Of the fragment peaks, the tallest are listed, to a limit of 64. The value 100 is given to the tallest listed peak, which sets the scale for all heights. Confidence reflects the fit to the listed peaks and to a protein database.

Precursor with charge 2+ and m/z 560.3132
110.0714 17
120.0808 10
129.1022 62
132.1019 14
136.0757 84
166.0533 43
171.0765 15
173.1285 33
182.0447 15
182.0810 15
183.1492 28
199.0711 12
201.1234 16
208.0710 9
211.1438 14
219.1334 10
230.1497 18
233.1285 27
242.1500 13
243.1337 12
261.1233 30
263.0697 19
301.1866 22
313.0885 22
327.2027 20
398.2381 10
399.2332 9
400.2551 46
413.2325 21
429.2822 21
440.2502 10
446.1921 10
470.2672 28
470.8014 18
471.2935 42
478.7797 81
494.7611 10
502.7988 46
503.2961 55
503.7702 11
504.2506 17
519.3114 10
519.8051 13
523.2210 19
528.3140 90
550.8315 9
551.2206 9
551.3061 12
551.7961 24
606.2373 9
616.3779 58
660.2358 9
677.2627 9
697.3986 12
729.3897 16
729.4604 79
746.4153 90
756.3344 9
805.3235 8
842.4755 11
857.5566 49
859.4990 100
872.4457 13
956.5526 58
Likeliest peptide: DM(ox)KLLRQSL - confident
Modified residues: oxidation on M2
Calculated mass: 1118.6118 Da
Organism: Homo sapiens
Neutral mass: 1118.612 Da
Stretches of unproven order: R6-Q7
Peak labels:
110.0714 17 n/a
120.0808 10 n/a
129.1022 62 n/a
132.1019 14 y1
136.0757 84 n/a
166.0533 43 n/a
171.0765 15 n/a
173.1285 33 n/a
182.0447 15 n/a
182.0810 15 n/a
183.1492 28 n/a
199.0711 12 b2-CH4SO
201.1234 16 y2-H2O
208.0710 9 n/a
211.1438 14 n/a
219.1334 10 y2
230.1497 18 n/a
233.1285 27 n/a
242.1500 13 n/a
243.1337 12 n/a
261.1233 30 n/a
263.0697 19 b2
301.1866 22 n/a
313.0885 22 n/a
327.2027 20 n/a
398.2381 10 n/a
399.2332 9 n/a
400.2551 46 n/a
413.2325 21 n/a
429.2822 21 y7++
440.2502 10 b4-CH4SO
446.1921 10 n/a
470.2672 28 n/a
470.8014 18 y8-CH4SO++
471.2935 42 n/a
478.7797 81 n/a
494.7611 10 b8++
502.7988 46 y8++
503.2961 55 y4
503.7702 11 n/a
504.2506 17 b4
519.3114 10 n/a
519.8051 13 n/a
523.2210 19 n/a
528.3140 90 p-CH4SO++
550.8315 9 n/a
551.2206 9 n/a
551.3061 12 p-H2O++
551.7961 24 p-NH3++
606.2373 9 n/a
616.3779 58 y5
660.2358 9 n/a
677.2627 9 n/a
697.3986 12 n/a
729.3897 16 n/a
729.4604 79 y6
746.4153 90 n/a
756.3344 9 n/a
805.3235 8 n/a
842.4755 11 n/a
857.5566 49 y7
859.4990 100 n/a
872.4457 13 n/a
956.5526 58 n/a

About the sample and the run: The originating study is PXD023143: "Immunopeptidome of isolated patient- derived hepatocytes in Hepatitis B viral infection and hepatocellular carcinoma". Sample source (organism): Homo sapiens. The sample: extract: HLA-I bound peptides (immunoprecipitation). Measurement was carried out with no protease digestion. MS instrument: Orbitrap Fusion Lumos | fragmentation: HCD.